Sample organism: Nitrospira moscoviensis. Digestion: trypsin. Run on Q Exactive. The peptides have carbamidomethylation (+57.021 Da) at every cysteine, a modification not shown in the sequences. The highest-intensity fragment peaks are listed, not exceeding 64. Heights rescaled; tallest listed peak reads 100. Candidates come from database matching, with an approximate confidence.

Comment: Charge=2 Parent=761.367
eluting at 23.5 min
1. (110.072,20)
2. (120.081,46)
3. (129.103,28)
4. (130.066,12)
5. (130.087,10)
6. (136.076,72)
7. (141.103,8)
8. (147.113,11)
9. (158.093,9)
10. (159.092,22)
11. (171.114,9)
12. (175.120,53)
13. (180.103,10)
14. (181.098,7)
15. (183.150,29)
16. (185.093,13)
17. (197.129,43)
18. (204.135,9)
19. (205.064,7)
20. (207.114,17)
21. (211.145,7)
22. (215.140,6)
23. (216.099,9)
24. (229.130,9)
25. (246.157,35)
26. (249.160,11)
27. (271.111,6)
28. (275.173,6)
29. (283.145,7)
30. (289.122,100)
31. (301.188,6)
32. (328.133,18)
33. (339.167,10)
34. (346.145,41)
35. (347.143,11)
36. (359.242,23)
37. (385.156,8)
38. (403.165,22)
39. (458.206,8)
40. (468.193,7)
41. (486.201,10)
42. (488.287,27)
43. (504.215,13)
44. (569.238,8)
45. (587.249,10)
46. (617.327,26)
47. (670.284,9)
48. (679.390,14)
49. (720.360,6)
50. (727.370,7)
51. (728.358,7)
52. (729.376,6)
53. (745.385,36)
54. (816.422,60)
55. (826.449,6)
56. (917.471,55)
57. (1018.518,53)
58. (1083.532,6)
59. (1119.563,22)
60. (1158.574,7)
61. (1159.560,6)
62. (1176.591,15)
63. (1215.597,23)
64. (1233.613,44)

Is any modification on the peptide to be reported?
Yes (formylation on the N-terminus and oxidation on M2).

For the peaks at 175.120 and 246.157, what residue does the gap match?
The distance between the peaks is 71.037, which fits the residue mass of alanine (A), 71.037.

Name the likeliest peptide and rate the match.
[Formyl]-LM[Oxidation]GGTTTAQEEIAR, probable

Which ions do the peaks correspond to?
{"y1-NH3": 158.09, "y1": 175.12, "int(M[Oxidation]G)": 205.06, "int(GGT)": 216.10, "y2-NH3": 229.13, "y2": 246.16, "b2-H2O": 271.11, "b2": 289.12, "b3-H2O": 328.13, "b4-CH4SO": 339.17, "b3": 346.15, "y3": 359.24, "b4-H2O": 385.16, "b4": 403.17, "b5-H2O": 486.20, "y4": 488.29, "b5": 504.22, "b6-H2O": 587.25, "y5": 617.33, "y6-H2O": 727.37, "y6-NH3": 728.36, "y6": 745.39, "y7": 816.42, "y8": 917.47, "y9": 1018.52, "y10": 1119.56, "y11-H2O": 1158.57, "y11-NH3": 1159.56, "y11": 1176.59, "y12-H2O": 1215.60, "y12": 1233.61}

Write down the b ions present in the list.
b2, b3, b4 and b5.

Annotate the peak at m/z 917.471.
You are looking at y8 at m/z 917.471, which corresponds to the last 8 residues (TAQEEIAR), charge 1+.

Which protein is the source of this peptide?
OmpA-like domain-containing protein (NITMOv2_2507, A0A0K2GD97), residues 204 to 217.